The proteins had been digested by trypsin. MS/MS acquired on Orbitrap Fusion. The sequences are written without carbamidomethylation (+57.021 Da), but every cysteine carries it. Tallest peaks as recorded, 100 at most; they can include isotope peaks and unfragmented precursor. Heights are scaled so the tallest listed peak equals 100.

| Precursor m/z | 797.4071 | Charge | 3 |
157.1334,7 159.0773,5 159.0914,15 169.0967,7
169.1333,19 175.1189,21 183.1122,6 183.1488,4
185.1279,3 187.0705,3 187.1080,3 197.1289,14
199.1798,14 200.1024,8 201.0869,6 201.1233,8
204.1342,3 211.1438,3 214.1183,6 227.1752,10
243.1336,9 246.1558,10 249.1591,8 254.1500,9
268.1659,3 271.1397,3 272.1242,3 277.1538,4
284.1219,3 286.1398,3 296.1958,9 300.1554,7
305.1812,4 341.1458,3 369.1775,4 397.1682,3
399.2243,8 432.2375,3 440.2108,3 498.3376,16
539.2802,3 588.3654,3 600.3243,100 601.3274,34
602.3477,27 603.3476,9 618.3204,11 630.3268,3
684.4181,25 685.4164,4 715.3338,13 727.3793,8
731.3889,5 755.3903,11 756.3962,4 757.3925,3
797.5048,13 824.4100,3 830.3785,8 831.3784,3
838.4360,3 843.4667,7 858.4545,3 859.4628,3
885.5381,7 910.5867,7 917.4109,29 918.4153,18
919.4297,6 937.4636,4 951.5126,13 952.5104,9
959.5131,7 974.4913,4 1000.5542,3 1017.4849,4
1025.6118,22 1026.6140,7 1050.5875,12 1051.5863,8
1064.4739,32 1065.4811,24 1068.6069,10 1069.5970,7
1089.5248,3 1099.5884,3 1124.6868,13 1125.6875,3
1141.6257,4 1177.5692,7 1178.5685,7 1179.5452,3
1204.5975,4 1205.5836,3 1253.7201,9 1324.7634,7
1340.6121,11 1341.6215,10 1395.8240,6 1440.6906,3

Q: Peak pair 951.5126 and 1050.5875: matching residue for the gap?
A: The interval measures 99.0749 and matches valine (V), residue mass 99.0684.

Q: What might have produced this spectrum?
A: LLEGVAGDPVVYLFSDDPAWAR
Reliability: secure, 99%

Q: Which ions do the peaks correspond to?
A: 159.0914 is W immonium, 175.1189 is y1, 199.1798 is a2, 227.1752 is b2, 246.1558 is y2, 284.1219 is DPA internal, 286.1398 is EGV internal, 296.1958 is PVV internal, 300.1554 is LEG internal, 341.1458 is AGDP internal, 369.1775 is GDPV internal, 399.2243 is LEGV internal, 432.2375 is y3, 600.3243 is y5, 601.3274 is y5 isotope, 755.3903 is b8, 756.3962 is b8 isotope, 830.3785 is y7, 831.3784 is y7 isotope, 917.4109 is y8, 918.4153 is y8 isotope, 951.5126 is b10, 952.5104 is b10 isotope, 1050.5875 is b11, 1051.5863 is b11 isotope, 1064.4739 is y9, 1065.4811 is y9 isotope, 1177.5692 is y10, 1178.5685 is y10 isotope
Likely interfering peptide: GAAAYALEQVSELALDRLDEDAA, charge 3, m/z 797.73; its peaks: 200.1024 is b3, 271.1397 is b4, 618.3204 is b7, 974.4913 is b10, 1017.4849 is y9